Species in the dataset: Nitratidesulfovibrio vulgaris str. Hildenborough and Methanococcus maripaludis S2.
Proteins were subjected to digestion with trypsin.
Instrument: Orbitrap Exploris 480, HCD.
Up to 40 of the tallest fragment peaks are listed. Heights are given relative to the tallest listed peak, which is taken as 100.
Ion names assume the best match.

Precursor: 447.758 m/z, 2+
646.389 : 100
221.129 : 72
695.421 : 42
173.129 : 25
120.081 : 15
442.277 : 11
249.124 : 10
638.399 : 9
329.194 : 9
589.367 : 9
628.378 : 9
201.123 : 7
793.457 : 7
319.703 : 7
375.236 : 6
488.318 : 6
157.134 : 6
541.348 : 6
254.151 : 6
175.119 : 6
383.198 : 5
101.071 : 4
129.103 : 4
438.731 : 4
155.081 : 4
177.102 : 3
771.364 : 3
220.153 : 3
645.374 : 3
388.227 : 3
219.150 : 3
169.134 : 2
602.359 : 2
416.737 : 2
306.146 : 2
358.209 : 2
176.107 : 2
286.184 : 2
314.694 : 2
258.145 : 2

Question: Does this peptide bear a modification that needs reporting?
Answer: No, none.

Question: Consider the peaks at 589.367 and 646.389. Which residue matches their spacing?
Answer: Observed difference: 57.022. Matching residue: glycine (G). Residue mass: 57.021.

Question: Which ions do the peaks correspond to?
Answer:
mz,ion
175.119,y(1)
375.236,y(3)
488.318,y(4)
589.367,y(5)
646.389,y(6)
793.457,y(7)
249.124,b(2)
306.146,b(3)
358.209,y(3)-17
286.184,y(5)-18^2+
628.378,y(6)-18
314.694,y(6)-18^2+
388.227,y(7)-18^2+
221.129,a(2)
120.081,immonium F

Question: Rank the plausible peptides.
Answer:
1. TFGTITVR, probability 99%
Probably mixed in: SLGPVLGPR (2+, m/z 448.27): b(2) 201.123, b(3) 258.145, y(3) 329.194, y(4) 442.277, y(5) 541.348, y(6) 638.399, y(7) 695.421